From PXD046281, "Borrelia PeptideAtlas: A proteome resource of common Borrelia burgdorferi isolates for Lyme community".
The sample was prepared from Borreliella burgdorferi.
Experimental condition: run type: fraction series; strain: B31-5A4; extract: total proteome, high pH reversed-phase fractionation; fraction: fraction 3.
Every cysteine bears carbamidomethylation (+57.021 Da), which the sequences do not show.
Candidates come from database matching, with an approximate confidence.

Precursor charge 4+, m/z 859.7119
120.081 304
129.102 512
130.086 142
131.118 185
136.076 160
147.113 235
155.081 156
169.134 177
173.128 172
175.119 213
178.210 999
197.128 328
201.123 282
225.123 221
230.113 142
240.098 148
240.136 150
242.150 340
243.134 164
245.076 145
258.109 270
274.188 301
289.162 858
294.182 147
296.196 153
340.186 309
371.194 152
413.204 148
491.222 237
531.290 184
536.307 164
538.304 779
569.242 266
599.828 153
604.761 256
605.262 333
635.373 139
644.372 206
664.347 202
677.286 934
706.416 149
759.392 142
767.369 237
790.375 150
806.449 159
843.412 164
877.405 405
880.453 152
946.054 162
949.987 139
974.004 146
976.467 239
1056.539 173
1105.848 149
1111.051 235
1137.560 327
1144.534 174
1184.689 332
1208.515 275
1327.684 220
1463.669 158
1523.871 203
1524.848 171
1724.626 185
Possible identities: unidentified
Measured neutral mass: 3434.818 Da